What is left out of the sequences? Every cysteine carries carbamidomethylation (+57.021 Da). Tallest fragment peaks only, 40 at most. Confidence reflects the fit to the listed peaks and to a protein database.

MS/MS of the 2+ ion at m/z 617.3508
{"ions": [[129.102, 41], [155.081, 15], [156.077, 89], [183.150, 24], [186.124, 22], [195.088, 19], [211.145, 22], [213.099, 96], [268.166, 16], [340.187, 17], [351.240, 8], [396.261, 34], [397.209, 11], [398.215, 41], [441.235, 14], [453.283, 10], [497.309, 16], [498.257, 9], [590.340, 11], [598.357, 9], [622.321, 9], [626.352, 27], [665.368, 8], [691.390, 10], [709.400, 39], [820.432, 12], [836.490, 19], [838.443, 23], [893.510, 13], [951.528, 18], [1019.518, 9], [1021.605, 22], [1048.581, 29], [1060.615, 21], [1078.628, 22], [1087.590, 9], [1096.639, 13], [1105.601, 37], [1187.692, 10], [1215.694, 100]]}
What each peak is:
156.08 → y1
213.10 → y2
398.22 → y4
709.40 → y7
838.44 → y8
951.53 → y9
1048.58 → y10
1105.60 → y11
186.12 → b2
396.26 → b4
626.35 → b6
836.49 → b8
893.51 → b9
1021.61 → b10
1078.63 → b11
195.09 → y2-18
691.39 → y7-18
820.43 → y8-18
1087.59 → y11-18
1060.62 → b11-18
598.36 → a6
155.08 → int GP
183.15 → int PL-28
211.15 → int PL
268.17 → int GPL
340.19 → int PLE
397.21 → int GPLE
441.24 → int PLET
453.28 → int PIGKG
Hits:
1) KGPLETPIGKGH [confident, 99%]
Calculated mass: 1232.6877 Da
Error: -0.5 ppm
Matched intensity: 76%
Bond coverage: 10 of 11
Neutral mass: 1232.687 Da

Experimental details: The sample is from Caenorhabditis elegans. Sample conditions: strain: syp-4::ha(ie29); gfp::cosa-1(meIs8); genotype: HA-tagged SYP-4, GFP-tagged COSA-1; material: meiotic nuclei from germline; time: young adult (48 hours after L1); medium: peptone-enriched nematode growth medium with E. coli OP50; treatment: bait: anti-HA antibody (SYP-4::HA); extract: anti-HA immunoprecipitation, in-gel digestion. enzyme=chymotrypsin.